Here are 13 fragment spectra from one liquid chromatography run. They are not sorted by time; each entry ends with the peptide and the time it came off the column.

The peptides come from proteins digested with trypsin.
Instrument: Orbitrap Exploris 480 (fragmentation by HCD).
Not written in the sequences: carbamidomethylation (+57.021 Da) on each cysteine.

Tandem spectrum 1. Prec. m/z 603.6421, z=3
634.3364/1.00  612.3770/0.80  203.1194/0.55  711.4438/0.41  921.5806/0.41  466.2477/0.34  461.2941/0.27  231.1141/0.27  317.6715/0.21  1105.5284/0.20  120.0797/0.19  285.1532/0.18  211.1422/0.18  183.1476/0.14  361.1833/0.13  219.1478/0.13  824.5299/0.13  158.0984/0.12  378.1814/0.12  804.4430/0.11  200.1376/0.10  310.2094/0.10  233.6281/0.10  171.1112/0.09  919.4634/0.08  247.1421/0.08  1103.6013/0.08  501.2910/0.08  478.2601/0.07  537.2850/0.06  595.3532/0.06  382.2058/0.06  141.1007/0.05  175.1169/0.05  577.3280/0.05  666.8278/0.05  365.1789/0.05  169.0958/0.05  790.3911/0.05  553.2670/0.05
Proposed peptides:
1. MVFVNLGEDGLPAPHGR (confidence 99%)
Annotated peaks:
- y1 +R, 175.1169
- y4 +PHG, 466.2477
- y4²⁺, 233.6281
- y5 +A, 537.2850
- y6 +P, 634.3364
- y6²⁺, 317.6715
- y8 +GL, 804.4430
- y9 +D, 919.4634
- y11 +GE, 1105.5284
- y11²⁺, 553.2670
- y13²⁺ +NL, 666.8278
- b2 +MV, 231.1141
- b3 +F, 378.1814
- a2, 203.1194
- internal PA-CO, 141.1007
- internal PA, 169.0958
- internal LG, 171.1112
- internal LP-CO, 183.1476
- internal LP, 211.1422
- internal VF-CO, 219.1478
- internal VF, 247.1421
- internal NLG, 285.1532
- internal FVN, 361.1833
- imm. F, 120.0797
Elution time: 41.2 minutes

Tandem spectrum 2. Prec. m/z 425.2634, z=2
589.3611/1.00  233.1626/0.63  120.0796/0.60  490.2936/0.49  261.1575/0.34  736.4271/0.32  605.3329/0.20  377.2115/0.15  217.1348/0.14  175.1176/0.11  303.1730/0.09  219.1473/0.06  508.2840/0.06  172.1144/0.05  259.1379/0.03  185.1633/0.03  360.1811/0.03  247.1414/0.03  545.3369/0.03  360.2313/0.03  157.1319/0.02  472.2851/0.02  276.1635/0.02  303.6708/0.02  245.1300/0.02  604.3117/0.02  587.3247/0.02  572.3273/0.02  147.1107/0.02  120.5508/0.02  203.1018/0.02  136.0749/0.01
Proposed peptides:
1. LFVLTTR (confidence 99%)
Annotated peaks:
- y1 +R, 175.1176
- y2 +T, 276.1635
- y3 +T, 377.2115
- y4 +L, 490.2936
- y5 +V, 589.3611
- y6 +F, 736.4271
- b2 +LF, 261.1575
- y2-NH3, 259.1379
- y3-NH3, 360.1811
- y4-H2O, 472.2851
- a2, 233.1626
- internal TT, 203.1018
- internal FV-CO, 219.1473
- internal FV, 247.1414
- imm. F, 120.0796
Elution time: 34.5 minutes

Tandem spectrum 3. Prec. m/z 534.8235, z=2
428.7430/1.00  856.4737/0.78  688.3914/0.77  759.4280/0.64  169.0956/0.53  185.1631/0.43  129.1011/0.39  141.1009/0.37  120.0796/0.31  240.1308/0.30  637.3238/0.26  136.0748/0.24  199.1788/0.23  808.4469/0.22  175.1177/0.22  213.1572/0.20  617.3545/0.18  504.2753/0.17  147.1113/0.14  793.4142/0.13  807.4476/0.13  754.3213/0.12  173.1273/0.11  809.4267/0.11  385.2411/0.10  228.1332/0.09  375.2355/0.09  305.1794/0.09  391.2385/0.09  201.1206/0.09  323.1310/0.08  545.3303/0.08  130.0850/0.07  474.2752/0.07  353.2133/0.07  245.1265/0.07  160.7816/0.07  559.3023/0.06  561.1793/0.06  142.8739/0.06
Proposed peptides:
1. LVPAALEISR (confidence 99%)
Annotated peaks:
- y1 +R, 175.1177
- y3 +IS, 375.2355
- y4 +E, 504.2753
- y5 +L, 617.3545
- y6 +A, 688.3914
- y7 +A, 759.4280
- y8 +P, 856.4737
- y8²⁺, 428.7430
- b2 +LV, 213.1572
- a2, 185.1631
- internal PA-CO, 141.1009
- internal PA, 169.0956
- internal IS-CO, 173.1273
- internal IS, 201.1206
- internal PAA, 240.1308
- internal PAAL, 353.2133
Elution time: 34.5 minutes

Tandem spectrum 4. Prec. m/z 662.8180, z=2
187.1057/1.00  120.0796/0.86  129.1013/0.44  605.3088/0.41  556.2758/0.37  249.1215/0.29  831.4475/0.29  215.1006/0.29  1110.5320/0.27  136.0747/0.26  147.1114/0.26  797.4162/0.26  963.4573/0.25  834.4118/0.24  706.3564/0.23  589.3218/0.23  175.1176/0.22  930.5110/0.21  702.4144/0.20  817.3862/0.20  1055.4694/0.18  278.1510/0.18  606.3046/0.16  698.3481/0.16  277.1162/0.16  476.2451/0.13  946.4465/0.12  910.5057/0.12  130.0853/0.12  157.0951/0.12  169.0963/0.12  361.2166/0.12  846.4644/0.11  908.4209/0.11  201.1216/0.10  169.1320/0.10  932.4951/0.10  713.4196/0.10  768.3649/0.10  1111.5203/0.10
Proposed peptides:
1. DVFEQTPVMMK (confidence 99%)
Annotated peaks:
- y1 +K, 147.1114
- y2 +M, 278.1510
- y5 +PVM, 605.3088
- y6 +T, 706.3564
- y7 +Q, 834.4118
- y8 +E, 963.4573
- y9 +F, 1110.5320
- b2 +DV, 215.1006
- y1-H2O, 129.1013
- y1-NH3, 130.0853
- y7-NH3, 817.3862
- a2, 187.1057
- internal FE-CO, 249.1215
- internal FE, 277.1162
- imm. F, 120.0796
Elution time: 37.5 minutes

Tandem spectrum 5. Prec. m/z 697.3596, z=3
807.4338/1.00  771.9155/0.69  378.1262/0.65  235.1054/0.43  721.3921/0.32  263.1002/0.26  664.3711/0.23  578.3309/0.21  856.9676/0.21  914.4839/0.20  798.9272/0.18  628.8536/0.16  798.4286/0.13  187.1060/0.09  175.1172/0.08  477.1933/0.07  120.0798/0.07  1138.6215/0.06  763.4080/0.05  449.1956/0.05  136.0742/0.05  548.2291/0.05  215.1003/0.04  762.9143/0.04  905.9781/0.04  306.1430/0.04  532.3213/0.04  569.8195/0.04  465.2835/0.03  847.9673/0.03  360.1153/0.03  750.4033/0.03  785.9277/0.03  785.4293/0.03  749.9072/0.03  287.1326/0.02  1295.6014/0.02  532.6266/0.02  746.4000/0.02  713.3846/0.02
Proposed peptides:
1. DFDVATNATPEQIRPLFR (confidence 99%)
Annotated peaks:
- y1 +R, 175.1172
- y4 +PLF, 532.3213
- y7²⁺ +QIR, 465.2835
- y9²⁺ +PE, 578.3309
- y10²⁺ +T, 628.8536
- y11²⁺ +A, 664.3711
- y12²⁺ +N, 721.3921
- y13²⁺ +T, 771.9155
- y14²⁺ +A, 807.4338
- y15²⁺ +V, 856.9676
- y16²⁺ +D, 914.4839
- b2 +DF, 263.1002
- b3 +D, 378.1262
- b4 +V, 477.1933
- b5 +A, 548.2291
- y9-NH3, 1138.6215
- y9-NH3²⁺, 569.8195
- y13-H2O²⁺, 762.9143
- y13-NH3²⁺, 763.4080
- y14-H2O²⁺, 798.4286
- y14-NH3²⁺, 798.9272
- y15-H2O²⁺, 847.9673
- b3-H2O, 360.1153
- a2, 235.1054
- a4, 449.1956
- internal DV-CO, 187.1060
- internal DV, 215.1003
- internal ATN, 287.1326
- imm. F, 120.0798
Elution time: 43.8 minutes

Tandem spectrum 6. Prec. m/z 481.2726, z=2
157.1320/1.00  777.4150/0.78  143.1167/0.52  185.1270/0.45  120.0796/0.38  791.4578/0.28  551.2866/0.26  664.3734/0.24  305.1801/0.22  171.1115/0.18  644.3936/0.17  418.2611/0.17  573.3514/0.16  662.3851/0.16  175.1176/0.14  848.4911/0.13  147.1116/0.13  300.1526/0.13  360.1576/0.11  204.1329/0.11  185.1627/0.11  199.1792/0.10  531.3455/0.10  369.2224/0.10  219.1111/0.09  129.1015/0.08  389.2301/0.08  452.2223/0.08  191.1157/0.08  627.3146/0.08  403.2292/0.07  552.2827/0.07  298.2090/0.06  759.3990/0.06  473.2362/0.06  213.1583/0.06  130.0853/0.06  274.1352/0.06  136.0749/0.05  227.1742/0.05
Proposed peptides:
1. ALDMILTGK (confidence 99%)
Annotated peaks:
- y1 +K, 147.1116
- y2 +G, 204.1329
- y3 +T, 305.1801
- y4 +L, 418.2611
- y5 +I, 531.3455
- y6 +M, 662.3851
- y7 +D, 777.4150
- b2 +AL, 185.1270
- b3 +D, 300.1526
- y1-H2O, 129.1015
- y1-NH3, 130.0853
- y7-H2O, 759.3990
- a2, 157.1320
- internal IL-CO, 199.1792
- internal IL, 227.1742
- internal LDM, 360.1576
- internal LDMI, 473.2362
Elution time: 37.1 minutes

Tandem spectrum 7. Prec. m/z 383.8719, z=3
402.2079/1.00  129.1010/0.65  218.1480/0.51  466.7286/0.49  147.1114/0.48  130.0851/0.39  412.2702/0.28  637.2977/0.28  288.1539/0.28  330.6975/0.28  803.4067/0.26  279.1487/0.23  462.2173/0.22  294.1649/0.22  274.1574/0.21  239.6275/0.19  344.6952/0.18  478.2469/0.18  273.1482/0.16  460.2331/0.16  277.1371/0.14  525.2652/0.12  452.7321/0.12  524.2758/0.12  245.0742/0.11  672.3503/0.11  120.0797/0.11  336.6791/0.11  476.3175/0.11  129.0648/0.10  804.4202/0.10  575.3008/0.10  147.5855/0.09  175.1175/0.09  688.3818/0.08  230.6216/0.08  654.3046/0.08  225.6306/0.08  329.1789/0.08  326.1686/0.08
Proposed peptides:
1. HRPSPIDEAK (confidence 99%)
Annotated peaks:
- y1 +K, 147.1114
- y2 +A, 218.1480
- y4 +DE, 462.2173
- y6 +PI, 672.3503
- y6²⁺, 336.6791
- b2 +HR, 294.1649
- b2²⁺, 147.5855
- b4 +PS, 478.2469
- b4²⁺, 239.6275
- b5 +P, 575.3008
- b5²⁺, 288.1539
- b6 +I, 688.3818
- b6²⁺, 344.6952
- b7 +D, 803.4067
- b7²⁺, 402.2079
- b8²⁺ +E, 466.7286
- y1-H2O, 129.1010
- y1-NH3, 130.0851
- y3-H2O, 329.1789
- b2-NH3, 277.1371
- b4-H2O, 460.2331
- b4-H2O²⁺, 230.6216
- b5-H2O²⁺, 279.1487
- internal DE, 245.0742
- internal PID, 326.1686
Elution time: 12.1 minutes

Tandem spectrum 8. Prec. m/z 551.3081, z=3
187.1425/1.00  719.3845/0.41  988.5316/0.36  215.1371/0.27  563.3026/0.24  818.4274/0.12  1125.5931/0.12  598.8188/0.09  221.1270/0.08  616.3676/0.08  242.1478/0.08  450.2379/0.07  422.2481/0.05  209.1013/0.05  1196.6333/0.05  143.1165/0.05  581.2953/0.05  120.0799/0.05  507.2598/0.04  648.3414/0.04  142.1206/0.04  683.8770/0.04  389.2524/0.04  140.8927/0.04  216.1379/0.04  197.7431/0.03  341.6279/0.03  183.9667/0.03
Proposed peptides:
1. TLAAVAHGLSDNLITR (confidence 99%)
Annotated peaks:
- y3 +ITR, 389.2524
- y5 +NL, 616.3676
- y7 +SD, 818.4274
- y9 +GL, 988.5316
- y10 +H, 1125.5931
- y10²⁺, 563.3026
- y11 +A, 1196.6333
- y11²⁺, 598.8188
- y12²⁺ +V, 648.3414
- y13²⁺ +A, 683.8770
- y14²⁺ +A, 719.3845
- b2 +TL, 215.1371
- a2, 187.1425
- internal AH, 209.1013
- internal AAV, 242.1478
- b2 M+1, 216.1379
Elution time: 39.3 minutes

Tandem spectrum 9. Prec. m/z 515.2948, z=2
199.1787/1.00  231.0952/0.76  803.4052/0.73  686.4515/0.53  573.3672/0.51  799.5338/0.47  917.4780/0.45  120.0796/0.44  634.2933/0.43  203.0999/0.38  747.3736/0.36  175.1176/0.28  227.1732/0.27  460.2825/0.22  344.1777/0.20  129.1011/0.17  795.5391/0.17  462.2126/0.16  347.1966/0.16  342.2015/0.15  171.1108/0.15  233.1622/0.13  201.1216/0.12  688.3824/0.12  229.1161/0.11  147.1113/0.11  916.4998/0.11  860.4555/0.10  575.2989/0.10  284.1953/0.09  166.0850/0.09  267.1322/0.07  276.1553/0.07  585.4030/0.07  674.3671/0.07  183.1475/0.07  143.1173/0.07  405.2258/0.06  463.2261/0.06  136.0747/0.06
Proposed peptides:
1. LIDLIDAEK (confidence 99%)
Annotated peaks:
- y1 +K, 147.1113
- y2 +E, 276.1553
- y3 +A, 347.1966
- y4 +D, 462.2126
- y5 +I, 575.2989
- y6 +L, 688.3824
- y7 +D, 803.4052
- y8 +I, 916.4998
- b2 +LI, 227.1732
- b3 +D, 342.2015
- y1-H2O, 129.1011
- a2, 199.1787
Probably co-isolated: IGLINDMVR, 2+, precursor 515.79. Ions: b2 171.1108, y1 175.1176, b3 284.1953, y3 405.2258, y5 634.2933, y6 747.3736, y7 860.4555, y8 917.4780
Elution time: 38.0 minutes

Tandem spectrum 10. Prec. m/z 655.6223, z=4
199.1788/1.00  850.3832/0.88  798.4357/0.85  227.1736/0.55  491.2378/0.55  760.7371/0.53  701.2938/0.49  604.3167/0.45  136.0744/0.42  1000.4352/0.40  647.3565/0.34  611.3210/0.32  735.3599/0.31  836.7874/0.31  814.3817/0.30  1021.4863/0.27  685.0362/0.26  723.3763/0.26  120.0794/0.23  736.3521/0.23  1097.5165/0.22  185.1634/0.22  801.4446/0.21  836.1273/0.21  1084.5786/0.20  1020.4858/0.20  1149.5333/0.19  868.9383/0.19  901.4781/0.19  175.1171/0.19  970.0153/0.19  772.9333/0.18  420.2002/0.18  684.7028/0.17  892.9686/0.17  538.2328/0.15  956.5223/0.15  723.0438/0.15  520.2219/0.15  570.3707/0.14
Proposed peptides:
1. LLILDLHQEPLLHQEAWGLKPR (confidence 99%)
Annotated peaks:
- y1 +R, 175.1171
- y5, 570.3707
- y8 +EAW, 956.5223
- y9 +Q, 1084.5786
- y10²⁺ +H, 611.3210
- y13²⁺ +PLL, 772.9333
- y15²⁺ +QE, 901.4781
- y16²⁺ +H, 970.0153
- y17³⁺ +L, 684.7028
- y18³⁺ +D, 723.0438
- y19³⁺ +L, 760.7371
- y20³⁺ +I, 798.4357
- y21³⁺ +L, 836.1273
- b2 +LL, 227.1736
- y15-NH3²⁺, 892.9686
- a2, 199.1788
- y17³⁺ M+1, 685.0362
- y18³⁺ M+1, 723.3763
Probably co-isolated: HNAQSYIEGIDMLANMR, 3+, precursor 654.98. Ions: y3 420.2002, y4 491.2378, b5 538.2328, y5 604.3167, b6 701.2938, y6 735.3599, b7 814.3817, y7 850.3832, b9 1000.4352, y9 1020.4858, y10 1149.5333
Elution time: 47.2 minutes

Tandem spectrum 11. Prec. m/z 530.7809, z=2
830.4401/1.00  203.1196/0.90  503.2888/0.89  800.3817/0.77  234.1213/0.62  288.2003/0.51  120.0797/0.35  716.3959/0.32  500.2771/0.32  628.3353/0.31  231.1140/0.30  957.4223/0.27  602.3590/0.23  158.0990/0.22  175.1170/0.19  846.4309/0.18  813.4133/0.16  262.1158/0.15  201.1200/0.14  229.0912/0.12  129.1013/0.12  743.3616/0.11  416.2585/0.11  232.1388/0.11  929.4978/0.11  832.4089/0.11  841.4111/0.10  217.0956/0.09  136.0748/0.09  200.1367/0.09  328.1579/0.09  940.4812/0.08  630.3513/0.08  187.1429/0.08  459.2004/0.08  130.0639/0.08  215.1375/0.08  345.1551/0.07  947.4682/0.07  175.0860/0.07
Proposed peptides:
1. MVNNVSALGR (confidence 99%)
Annotated peaks:
- y1 +R, 175.1170
- y2 +G, 232.1388
- y4 +AL, 416.2585
- y5 +S, 503.2888
- y6 +V, 602.3590
- y7 +N, 716.3959
- y8 +N, 830.4401
- y9 +V, 929.4978
- b2 +MV, 231.1140
- b3 +N, 345.1551
- b4 +N, 459.2004
- y8-NH3, 813.4133
- a2, 203.1196
- internal NN, 229.0912
- internal VNN, 328.1579
Probably co-isolated: NFGDQPDIR, 2+, precursor 531.25. Ions: b2 262.1158, y2 288.2003, y4 500.2771, y5 628.3353, y6 743.3616, y7 800.3817
Elution time: 23.2 minutes

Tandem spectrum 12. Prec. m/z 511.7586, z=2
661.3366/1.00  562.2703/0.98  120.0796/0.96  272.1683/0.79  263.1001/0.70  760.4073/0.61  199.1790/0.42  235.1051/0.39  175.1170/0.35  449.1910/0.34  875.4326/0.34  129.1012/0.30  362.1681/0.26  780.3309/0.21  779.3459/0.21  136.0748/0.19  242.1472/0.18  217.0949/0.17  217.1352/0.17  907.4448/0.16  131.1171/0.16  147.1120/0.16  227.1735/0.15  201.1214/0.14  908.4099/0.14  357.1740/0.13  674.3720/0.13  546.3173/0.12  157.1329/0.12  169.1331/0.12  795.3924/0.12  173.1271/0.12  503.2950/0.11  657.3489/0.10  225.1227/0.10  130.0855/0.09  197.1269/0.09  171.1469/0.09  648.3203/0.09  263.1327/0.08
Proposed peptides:
1. FDVVICNR (confidence 99%)
Annotated peaks:
- y1 +R, 175.1170
- y3 +CN, 449.1910
- y4 +I, 562.2703
- y5 +V, 661.3366
- y6 +V, 760.4073
- y7 +D, 875.4326
- b2 +FD, 263.1001
- b3 +V, 362.1681
- a2, 235.1051
- imm. F, 120.0796
Elution time: 30.6 minutes

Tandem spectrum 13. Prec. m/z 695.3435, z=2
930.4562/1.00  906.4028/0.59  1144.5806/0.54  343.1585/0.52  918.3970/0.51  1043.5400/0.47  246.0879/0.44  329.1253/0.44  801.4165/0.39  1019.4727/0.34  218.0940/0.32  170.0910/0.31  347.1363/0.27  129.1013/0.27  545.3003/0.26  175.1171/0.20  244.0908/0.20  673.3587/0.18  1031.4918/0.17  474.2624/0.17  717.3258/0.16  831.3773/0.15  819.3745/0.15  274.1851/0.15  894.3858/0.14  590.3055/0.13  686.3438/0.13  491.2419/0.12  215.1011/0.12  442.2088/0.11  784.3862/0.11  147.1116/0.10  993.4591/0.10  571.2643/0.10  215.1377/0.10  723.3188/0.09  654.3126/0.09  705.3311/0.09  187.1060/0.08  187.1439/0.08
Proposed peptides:
1. NMTIEQQAAEVR (confidence 99%)
Annotated peaks:
- y1 +R, 175.1171
- y2 +V, 274.1851
- y4 +AE, 474.2624
- y5 +A, 545.3003
- y6 +Q, 673.3587
- y7 +Q, 801.4165
- y8 +E, 930.4562
- y9 +I, 1043.5400
- y10 +T, 1144.5806
- b2 +NM, 246.0879
- b3 +T, 347.1363
- b6 +IEQ, 717.3258
- y7-NH3, 784.3862
- b3-H2O, 329.1253
- b4-H2O, 442.2088
- a2, 218.0940
- internal TI-CO, 187.1439
- internal TI, 215.1377
Elution time: 27.5 minutes